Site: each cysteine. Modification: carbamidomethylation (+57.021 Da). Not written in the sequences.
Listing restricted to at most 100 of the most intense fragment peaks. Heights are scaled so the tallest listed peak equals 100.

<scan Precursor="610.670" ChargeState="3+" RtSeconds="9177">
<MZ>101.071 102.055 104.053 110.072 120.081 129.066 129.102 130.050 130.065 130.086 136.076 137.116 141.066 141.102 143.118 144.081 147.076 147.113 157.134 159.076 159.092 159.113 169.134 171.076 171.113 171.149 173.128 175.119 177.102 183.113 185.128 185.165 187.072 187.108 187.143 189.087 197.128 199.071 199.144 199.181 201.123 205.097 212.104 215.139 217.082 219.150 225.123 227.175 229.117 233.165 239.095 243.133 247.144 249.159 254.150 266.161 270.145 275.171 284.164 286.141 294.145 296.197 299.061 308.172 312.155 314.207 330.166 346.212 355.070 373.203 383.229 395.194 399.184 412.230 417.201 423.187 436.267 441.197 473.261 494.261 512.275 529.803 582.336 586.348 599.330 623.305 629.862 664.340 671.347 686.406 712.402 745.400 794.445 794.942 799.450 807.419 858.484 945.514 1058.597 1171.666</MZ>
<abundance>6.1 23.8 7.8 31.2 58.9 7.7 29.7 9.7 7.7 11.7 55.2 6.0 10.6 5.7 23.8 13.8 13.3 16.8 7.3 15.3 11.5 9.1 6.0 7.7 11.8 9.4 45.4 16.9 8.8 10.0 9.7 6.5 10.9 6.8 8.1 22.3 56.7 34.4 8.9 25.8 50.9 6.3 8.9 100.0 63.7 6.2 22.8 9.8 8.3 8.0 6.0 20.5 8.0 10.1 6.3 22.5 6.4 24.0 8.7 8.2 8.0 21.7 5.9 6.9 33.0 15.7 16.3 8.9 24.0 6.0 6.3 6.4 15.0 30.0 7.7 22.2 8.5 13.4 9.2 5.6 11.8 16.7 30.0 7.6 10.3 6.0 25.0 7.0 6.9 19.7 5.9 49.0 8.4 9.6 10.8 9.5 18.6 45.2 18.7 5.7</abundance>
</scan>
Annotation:
imm. Q: 101.07
a1+: 102.06
imm. H: 110.07
y1-H2O+: 129.07
y1-NH3+: 130.05
imm. Y: 136.08
y1+: 147.08
a2+: 215.14
b2-H2O+: 225.12
b2+: 243.13
y2+: 275.17
internal LSL-H2O: 296.20
internal GIH: 308.17
b3-H2O+: 312.16
internal LSL: 314.21
b3+: 330.17
y6++: 373.20
y3+: 412.23
internal GIHK: 436.27
b4-H2O+: 441.20
y8++: 473.26
y9++: 529.80
y5+: 582.34
y10++: 586.35
y11++: 629.86
y12++: 686.41
y6+: 745.40
y14++: 794.45
y14++ 13C: 794.94
y7+: 858.48
y8+: 945.51
y9+: 1058.60
What it could be:
1. ELSELSLLSLYGIHKQ [99%]
Theoretical neutral mass: 1828.9935 Da
Intensity explained: 43%
Source protein: Prostatic acid phosphatase (ACP3, P15309)
Taxon: Homo sapiens
Neutral mass: 1828.988 Da
Order taken from the database: E1-L2, G12-I13

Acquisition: Sample source (organism): Homo sapiens. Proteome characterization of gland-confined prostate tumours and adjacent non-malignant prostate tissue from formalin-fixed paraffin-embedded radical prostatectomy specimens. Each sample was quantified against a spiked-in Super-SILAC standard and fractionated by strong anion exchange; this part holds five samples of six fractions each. The method of fragmentation was HCD.